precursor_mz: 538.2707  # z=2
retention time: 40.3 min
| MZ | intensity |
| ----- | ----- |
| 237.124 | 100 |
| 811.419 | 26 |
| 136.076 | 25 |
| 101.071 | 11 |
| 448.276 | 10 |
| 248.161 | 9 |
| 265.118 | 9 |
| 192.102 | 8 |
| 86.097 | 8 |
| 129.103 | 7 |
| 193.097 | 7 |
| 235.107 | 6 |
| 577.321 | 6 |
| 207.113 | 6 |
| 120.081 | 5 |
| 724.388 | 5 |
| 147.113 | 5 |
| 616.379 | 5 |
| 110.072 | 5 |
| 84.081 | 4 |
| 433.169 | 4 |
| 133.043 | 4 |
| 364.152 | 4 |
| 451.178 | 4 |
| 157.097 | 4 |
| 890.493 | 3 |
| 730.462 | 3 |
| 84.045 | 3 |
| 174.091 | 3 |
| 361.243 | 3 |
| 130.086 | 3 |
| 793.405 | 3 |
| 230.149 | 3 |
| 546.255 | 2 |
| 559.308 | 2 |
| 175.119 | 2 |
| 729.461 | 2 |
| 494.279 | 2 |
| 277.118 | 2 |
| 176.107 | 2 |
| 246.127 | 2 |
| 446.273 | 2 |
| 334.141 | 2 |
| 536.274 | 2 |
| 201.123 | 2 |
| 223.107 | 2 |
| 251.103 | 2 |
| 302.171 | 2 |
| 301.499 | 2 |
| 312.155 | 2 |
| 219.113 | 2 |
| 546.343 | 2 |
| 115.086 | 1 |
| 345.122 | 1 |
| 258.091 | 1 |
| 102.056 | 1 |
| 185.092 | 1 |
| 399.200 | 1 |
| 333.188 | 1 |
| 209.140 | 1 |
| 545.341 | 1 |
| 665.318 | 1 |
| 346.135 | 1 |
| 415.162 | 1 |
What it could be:
1. TYSFESLTK: 0.99
Molecular formula: C49H74N10O17
Bond coverage: 7 of 8
Stretches of unproven order: T1-Y2
Fragment assignments:
mz,ion
84.045,immonium E-H2O
84.081,immonium K-NH3
86.097,immonium L/I
102.056,immonium E
120.081,immonium F
129.103,y1-H2O
130.086,y1-NH3
136.076,immonium Y
147.113,y1
201.123,internal SL
207.113,internal SF-CO
223.107,internal YS-CO
230.149,y2-H2O
235.107,internal SF
237.124,a2
248.161,y2
251.103,internal YS
265.118,b2
277.118,internal FE
302.171,internal SLT
334.141,b3-H2O
361.243,y3
364.152,internal SFE
448.276,y4
559.308,y5-H2O
577.321,y5
724.388,y6
793.405,y7-H2O
811.419,y7

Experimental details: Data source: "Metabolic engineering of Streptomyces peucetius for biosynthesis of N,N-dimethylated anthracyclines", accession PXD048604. Sample organism: Streptomyces peucetius subsp. caesius. Digestion of the proteins employed trypsin. The measurements used Q Exactive HF as the mass spectrometer and HCD for fragmentation.